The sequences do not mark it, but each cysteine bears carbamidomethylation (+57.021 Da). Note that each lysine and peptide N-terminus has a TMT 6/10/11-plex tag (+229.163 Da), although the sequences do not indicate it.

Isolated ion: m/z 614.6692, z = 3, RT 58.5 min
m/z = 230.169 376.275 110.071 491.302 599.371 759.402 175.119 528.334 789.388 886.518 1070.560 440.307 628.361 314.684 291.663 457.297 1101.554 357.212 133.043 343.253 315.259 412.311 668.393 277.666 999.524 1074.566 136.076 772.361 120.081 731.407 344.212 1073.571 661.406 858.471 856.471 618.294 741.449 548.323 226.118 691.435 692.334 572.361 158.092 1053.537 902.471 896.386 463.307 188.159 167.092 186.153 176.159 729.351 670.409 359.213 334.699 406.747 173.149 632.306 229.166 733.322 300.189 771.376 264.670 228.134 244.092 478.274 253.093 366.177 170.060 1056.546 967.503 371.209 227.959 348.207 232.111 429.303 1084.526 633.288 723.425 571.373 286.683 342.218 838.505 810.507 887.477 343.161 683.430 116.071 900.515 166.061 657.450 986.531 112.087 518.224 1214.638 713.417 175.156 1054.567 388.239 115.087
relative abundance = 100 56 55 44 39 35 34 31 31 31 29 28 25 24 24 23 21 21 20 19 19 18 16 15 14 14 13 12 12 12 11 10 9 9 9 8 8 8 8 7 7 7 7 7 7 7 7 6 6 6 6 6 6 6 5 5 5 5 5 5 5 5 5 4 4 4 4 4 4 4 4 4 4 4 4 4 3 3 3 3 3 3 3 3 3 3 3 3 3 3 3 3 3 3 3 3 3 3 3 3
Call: NLAACVQDLHDK
Confidence: almost certain
Mods: only the fixed ones; Molecular formula: C73[13C]8H134N20[15N]2O24S; Share of listed intensity explained: 47%; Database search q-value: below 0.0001; Source protein: Rhea, isoform B (rhea, Q9VSL8); Position in protein: 2713-2724; Residues whose order the peaks leave open: none
Fragment annotation: {"imm H": 110.071, "imm C(cam)": 133.043, "tag ion": 230.169, "y3++": 314.684, "internal-VQD": 343.161, "b1": 344.212, "internal-DLH": 366.177, "y1": 376.275, "a2": 429.303, "b2": 457.297, "y2": 491.302, "b3": 528.334, "a4": 571.373, "b4": 599.371, "y3": 628.361, "a5": 731.407, "y4": 741.449, "b5": 759.402, "y5": 856.471, "b6": 858.471, "y6-NH3": 967.503, "b7": 986.531, "b8-NH3": 1084.526, "b8": 1101.554, "b9": 1214.638}

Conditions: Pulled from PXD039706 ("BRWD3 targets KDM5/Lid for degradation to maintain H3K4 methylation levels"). Species: Drosophila melanogaster. Sample conditions: material: embryos; time: 18-24 h after egg laying; extract: anti-HA immunoprecipitation; mixed conditions: BRWD3-HA IP and Oregon-R control IP, 3 replicates each. Digested with trypsin. MS instrument: Orbitrap Fusion | fragmentation: HCD.